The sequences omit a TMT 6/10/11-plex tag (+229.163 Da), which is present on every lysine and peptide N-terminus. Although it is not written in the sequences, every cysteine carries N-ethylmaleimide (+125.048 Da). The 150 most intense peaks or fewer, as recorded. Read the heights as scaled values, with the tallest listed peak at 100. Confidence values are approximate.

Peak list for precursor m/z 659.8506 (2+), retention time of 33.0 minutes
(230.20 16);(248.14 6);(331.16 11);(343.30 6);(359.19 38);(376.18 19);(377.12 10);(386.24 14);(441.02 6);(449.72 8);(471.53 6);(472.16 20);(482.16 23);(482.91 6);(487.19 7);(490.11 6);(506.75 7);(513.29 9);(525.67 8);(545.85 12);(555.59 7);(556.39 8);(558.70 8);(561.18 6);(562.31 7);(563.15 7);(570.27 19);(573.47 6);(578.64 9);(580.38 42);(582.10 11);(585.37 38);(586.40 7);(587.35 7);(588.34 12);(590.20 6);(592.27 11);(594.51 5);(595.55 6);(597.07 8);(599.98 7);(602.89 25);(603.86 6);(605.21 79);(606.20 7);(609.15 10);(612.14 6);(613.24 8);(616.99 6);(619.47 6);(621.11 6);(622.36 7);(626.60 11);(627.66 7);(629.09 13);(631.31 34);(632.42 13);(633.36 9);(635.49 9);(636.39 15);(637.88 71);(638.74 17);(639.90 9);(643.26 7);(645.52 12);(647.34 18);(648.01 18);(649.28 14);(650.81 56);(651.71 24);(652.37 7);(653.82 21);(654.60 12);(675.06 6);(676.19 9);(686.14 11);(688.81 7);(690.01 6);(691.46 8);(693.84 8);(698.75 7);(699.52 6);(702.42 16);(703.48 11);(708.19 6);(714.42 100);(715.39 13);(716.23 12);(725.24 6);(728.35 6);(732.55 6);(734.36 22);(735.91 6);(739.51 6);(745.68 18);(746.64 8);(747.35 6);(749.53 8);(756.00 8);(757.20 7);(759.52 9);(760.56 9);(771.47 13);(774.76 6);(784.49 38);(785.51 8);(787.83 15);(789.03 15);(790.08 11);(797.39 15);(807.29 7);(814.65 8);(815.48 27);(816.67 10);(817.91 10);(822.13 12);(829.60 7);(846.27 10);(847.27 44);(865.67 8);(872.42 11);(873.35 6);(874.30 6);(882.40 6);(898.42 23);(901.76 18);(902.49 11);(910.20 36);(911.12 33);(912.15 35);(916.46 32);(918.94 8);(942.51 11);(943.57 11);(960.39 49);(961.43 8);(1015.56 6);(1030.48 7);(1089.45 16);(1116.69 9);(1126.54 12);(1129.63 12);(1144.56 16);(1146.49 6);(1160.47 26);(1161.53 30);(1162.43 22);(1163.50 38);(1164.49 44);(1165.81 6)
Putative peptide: ELLETTCR
Assignment confidence: firm, 99%
Monoisotopic mass: 1317.6801 Da | Share of listed intensity explained: 27% | Bond coverage: 7 of 7 | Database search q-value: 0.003 | Neutral mass: 1317.687 Da | Order not shown by the fragments: none
Assignments:
- 331.16: a1
- 359.19: b1
- 487.19: y3-NH3
- 585.37: b3
- 586.40: b3 isotope
- 605.21: y4
- 606.20: y4 isotope
- 650.81: precursor-H2O++
- 714.42: b4
- 715.39: b4 isotope
- 734.36: y5
- 797.39: b5-H2O
- 815.48: b5
- 816.67: b5 isotope
- 847.27: y6
- 916.46: b6
- 960.39: y7
- 961.43: y7 isotope
- 1126.54: b7-H2O
- 1144.56: b7

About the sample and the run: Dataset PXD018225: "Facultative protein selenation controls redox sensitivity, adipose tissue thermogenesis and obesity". The sample material stems from Mus musculus. Proteins were subjected to digestion with trypsin. Spectra were recorded on LTQ Orbitrap Velos using CID fragmentation. Expect fragment mass errors of up to 0.5 m/z.